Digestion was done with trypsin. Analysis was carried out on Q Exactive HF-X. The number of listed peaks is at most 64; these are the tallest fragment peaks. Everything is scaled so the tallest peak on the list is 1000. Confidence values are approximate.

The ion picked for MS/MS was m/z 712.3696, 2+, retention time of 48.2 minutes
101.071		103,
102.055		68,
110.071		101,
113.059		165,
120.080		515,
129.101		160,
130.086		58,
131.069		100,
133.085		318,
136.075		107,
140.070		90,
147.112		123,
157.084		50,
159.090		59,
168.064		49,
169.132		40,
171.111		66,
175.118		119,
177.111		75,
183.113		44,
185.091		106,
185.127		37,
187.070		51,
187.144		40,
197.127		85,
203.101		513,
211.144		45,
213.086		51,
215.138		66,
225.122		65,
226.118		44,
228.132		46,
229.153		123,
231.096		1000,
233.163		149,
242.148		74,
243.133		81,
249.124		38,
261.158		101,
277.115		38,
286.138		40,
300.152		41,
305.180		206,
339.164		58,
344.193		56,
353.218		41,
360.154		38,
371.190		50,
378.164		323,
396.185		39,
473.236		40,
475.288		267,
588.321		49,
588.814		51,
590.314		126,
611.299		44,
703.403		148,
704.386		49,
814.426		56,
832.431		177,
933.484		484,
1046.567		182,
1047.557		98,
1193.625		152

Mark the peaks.
y1 +K = 147.11; y3 +SA = 305.18; y5 +GI = 475.29; y6 +D = 590.31; y7 +L = 703.40; y8 +E = 832.43; y9 +T = 933.48; y10 +L = 1046.57; y11 +F = 1193.63; b2 +TE = 231.10; b3 +F = 378.16; y1-H2O = 129.10; y1-NH3 = 130.09; y8-H2O = 814.43; y11-H2O^2 = 588.32; y11-NH3^2 = 588.81; b2-H2O = 213.09; b3-H2O = 360.15; b4-H2O = 473.24; a2 = 203.10; internal-GI = 171.11; internal-LT-CO = 187.14; internal-LT-H2O = 197.13; internal-LT = 215.14; internal-EL-H2O = 225.12; internal-FL-CO = 233.16; internal-EL = 243.13; internal-EF-CO = 249.12; internal-FL = 261.16; internal-EF = 277.12; internal-LDG = 286.14; imm E = 102.06; imm F = 120.08

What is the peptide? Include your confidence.
TEFLTELDGISAK
Confidence: 0.99

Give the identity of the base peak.
What appears at m/z 231.096 is b2, namely the first 2 residues (TE), charge 1+.

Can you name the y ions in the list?
y1, y3, y5, y6, y7, y8, y9, y10 and y11.

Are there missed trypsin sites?
The peptide contains none.

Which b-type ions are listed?
b2 and b3.